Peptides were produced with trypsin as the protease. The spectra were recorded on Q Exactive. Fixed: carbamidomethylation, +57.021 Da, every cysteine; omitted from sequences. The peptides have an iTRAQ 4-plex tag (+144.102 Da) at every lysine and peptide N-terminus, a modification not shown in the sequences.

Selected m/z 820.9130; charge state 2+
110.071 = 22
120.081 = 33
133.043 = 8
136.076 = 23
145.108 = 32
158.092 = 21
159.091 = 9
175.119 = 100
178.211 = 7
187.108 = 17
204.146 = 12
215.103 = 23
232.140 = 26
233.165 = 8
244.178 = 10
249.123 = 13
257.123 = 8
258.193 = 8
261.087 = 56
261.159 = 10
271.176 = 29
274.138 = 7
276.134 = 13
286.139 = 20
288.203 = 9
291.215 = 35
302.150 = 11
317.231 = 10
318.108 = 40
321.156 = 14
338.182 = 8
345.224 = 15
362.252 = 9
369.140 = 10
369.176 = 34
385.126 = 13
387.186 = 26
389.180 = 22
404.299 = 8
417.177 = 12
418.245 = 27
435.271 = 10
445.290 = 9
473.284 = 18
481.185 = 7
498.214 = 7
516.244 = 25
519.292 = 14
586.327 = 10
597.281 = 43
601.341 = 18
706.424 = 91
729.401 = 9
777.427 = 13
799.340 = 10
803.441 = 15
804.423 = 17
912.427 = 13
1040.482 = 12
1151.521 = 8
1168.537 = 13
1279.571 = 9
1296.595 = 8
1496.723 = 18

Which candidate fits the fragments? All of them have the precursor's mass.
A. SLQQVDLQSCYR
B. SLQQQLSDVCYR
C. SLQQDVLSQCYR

B = SLQQQLSDVCYR. Matches among the b and y ions: 10 for A, 14 for B and 10 for C.

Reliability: high, 99%
Assigned peaks:
* 133.043 = Imm-C(cam)
* 136.076 = Imm-Y
* 145.108 = intact tag
* 158.092 = y(1)-NH3
* 175.119 = y(1)
* 204.146 = a(1)
* 232.140 = b(1)
* 317.231 = a(2)
* 321.156 = y(2)-NH3
* 338.182 = y(2)
* 345.224 = b(2)
* 445.290 = a(3)
* 473.284 = b(3)
* 481.185 = y(3)-NH3
* 498.214 = y(3)
* 597.281 = y(4)
* 601.341 = b(4)
* 729.401 = b(5)
* 799.340 = y(6)
* 912.427 = y(7)
* 1040.482 = y(8)
* 1151.521 = y(9)-NH3
* 1168.537 = y(9)
* 1279.571 = y(10)-NH3
* 1296.595 = y(10)